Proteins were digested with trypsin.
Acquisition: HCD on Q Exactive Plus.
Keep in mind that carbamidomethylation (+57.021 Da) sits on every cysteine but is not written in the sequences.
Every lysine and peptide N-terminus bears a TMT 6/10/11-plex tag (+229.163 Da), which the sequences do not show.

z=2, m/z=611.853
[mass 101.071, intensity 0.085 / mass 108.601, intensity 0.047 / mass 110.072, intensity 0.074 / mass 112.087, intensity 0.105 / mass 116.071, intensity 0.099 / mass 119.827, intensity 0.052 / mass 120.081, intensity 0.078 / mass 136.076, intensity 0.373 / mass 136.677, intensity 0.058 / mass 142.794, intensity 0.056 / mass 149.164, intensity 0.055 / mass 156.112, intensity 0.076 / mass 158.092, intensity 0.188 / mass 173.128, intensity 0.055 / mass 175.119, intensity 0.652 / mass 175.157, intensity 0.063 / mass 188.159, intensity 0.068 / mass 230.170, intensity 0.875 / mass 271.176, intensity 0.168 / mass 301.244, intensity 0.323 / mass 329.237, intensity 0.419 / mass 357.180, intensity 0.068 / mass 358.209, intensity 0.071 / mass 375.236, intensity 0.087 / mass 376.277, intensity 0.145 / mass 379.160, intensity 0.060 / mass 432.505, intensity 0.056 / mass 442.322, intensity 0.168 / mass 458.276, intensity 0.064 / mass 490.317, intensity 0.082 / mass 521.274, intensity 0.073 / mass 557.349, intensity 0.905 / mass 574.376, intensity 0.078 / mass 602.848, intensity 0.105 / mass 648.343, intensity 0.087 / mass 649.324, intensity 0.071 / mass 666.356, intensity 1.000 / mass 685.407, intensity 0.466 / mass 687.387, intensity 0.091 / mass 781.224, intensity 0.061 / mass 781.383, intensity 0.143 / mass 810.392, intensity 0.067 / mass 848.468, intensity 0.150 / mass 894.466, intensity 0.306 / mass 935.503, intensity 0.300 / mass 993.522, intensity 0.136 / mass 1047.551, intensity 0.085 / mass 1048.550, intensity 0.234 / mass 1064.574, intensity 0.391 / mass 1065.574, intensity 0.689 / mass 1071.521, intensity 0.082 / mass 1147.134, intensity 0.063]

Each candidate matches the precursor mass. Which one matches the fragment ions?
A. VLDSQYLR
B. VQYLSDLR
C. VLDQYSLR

Answer: C, VLDQYSLR.

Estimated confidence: near certain, 99%
Peak annotations:
- 175.119: y1
- 375.236: y3
- 666.356: y5
- 781.383: y6
- 894.466: y7
- 329.237: b1
- 442.322: b2
- 557.349: b3
- 685.407: b4
- 848.468: b5
- 935.503: b6
- 158.092: y1-NH3
- 271.176: y2-NH3
- 358.209: y3-NH3
- 521.274: y4-NH3
- 648.343: y5-H2O
- 649.324: y5-NH3
- 301.244: a1
- 602.848: parent-H2O²⁺
- 379.160: int(QYS)
- 101.071: immonium Q
- 112.087: immonium R-NH3
- 136.076: immonium Y
- 230.170: whole tag